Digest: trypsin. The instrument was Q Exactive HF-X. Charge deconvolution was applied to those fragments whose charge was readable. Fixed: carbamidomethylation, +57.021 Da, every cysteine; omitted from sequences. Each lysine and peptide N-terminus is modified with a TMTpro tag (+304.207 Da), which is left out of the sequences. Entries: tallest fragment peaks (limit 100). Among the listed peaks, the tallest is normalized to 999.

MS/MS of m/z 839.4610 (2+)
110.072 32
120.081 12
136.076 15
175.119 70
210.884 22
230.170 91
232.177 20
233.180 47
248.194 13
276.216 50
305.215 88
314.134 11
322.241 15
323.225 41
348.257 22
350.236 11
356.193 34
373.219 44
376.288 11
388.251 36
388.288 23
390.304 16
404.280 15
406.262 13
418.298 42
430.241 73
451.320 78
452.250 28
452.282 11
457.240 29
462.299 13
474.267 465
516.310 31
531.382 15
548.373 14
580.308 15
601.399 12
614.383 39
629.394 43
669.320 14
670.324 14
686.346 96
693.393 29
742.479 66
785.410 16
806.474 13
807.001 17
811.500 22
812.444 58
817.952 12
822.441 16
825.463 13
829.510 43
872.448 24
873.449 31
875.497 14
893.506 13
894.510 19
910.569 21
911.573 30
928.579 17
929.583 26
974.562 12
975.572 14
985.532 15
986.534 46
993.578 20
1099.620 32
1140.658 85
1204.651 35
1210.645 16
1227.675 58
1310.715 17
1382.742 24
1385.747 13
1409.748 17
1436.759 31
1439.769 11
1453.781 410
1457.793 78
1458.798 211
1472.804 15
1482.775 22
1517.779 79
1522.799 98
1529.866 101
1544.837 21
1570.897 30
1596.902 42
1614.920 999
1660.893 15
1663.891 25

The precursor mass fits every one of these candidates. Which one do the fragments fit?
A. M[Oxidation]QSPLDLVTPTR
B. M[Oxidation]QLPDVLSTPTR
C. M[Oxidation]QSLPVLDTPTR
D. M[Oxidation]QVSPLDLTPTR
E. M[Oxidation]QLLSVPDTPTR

E - M[Oxidation]QLLSVPDTPTR.

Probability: 0.99
Peak labels:
175.119,y1
305.215,cleaved tag
314.134,internal PDT
356.193,y3-NH3
373.219,y3
452.250,b1
457.240,y4-NH3
474.267,y4
516.310,b2-CH4SO
580.308,b2
629.394,b3-CH4SO
669.320,y6-NH3
686.346,y6
693.393,b3
742.479,b4-CH4SO
785.410,y7
806.474,b4
829.510,b5-CH4SO
872.448,y8
875.497,b5-H2O
893.506,b5
928.579,b6-CH4SO
974.562,b6-H2O
985.532,y9
1140.658,b8-CH4SO
1204.651,b8